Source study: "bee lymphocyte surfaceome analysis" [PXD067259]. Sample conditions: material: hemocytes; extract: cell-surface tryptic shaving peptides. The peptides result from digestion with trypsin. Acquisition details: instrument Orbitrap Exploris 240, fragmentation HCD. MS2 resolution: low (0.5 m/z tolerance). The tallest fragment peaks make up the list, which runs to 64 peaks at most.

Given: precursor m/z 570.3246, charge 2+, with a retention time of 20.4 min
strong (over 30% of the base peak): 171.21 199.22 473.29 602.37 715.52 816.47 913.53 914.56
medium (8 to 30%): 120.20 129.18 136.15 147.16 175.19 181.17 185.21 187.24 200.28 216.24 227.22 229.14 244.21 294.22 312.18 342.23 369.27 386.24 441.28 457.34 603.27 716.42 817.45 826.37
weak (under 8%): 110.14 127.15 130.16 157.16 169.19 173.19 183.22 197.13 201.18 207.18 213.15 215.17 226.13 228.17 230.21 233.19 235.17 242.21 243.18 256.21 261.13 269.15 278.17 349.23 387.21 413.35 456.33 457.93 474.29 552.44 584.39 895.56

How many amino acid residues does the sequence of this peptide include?
Its length is 10 residues.

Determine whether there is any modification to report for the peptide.
The answer is no.

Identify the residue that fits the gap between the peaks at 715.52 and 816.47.
The interval measures 100.95 and matches threonine (T), residue mass 101.05.

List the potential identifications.
- IIPTIESPNR 0.99

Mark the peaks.
157.16 -> y1-H2O; 175.19 -> y1; 199.22 -> a2; 227.22 -> b2; 369.27 -> y3-NH3; 386.24 -> y3; 456.33 -> y4-NH3; 457.34 -> y8^2; 473.29 -> y4; 474.29 -> y4+i; 584.39 -> y5-H2O; 602.37 -> y5; 603.27 -> y5+i; 715.52 -> y6; 716.42 -> y6+i; 816.47 -> y7; 817.45 -> y7+i; 895.56 -> y8-H2O; 913.53 -> y8; 914.56 -> y8+i

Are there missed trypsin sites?
Count: 0.

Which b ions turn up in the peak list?
b2.

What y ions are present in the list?
y1, y3, y4, y5, y6, y7 and y8.